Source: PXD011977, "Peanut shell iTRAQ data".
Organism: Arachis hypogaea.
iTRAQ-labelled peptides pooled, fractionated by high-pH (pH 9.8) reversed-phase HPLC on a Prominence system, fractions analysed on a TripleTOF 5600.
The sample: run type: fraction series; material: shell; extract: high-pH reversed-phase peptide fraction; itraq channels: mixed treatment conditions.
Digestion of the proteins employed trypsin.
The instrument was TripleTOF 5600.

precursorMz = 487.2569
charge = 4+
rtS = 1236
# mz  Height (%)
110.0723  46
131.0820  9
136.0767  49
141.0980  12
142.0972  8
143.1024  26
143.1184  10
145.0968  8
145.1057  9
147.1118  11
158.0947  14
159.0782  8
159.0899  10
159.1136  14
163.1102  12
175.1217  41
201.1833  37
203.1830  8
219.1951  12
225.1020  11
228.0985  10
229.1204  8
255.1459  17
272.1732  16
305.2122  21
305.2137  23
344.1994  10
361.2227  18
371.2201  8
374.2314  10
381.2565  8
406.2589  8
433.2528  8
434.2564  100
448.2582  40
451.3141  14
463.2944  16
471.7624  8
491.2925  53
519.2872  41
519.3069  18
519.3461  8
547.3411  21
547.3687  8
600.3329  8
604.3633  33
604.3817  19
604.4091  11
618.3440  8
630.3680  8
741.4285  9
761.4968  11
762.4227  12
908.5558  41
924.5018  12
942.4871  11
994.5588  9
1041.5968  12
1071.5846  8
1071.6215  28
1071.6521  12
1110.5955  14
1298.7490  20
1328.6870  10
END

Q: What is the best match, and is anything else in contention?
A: {"(+304.21)-WIHSNVSAEVASSVR": "high"}

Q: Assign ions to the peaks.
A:
175.1217 → y1
361.2227 → y3
448.2582 → y4
519.2872 → y5
491.2925 → b1
604.3817 → b2
741.4285 → b3
371.2201 → b3 2+
471.7624 → b5 2+
1041.5968 → b6
600.3329 → b8 2+
1328.6870 → b9
158.0947 → y1-NH3
344.1994 → y3-NH3
924.5018 → b5-H2O
1110.5955 → b7-H2O
463.2944 → a1
110.0723 → H immonium
159.0899 → W immonium
305.2137 → intact tag

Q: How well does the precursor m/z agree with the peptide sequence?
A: Theory gives m/z 487.2654; the error is then -17.4 ppm.

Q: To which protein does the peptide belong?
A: Triosephosphate isomerase (Ahy_A08g039181, A0A445BVJ1), residues 192 to 206 (other genes whose proteins hold it: 1).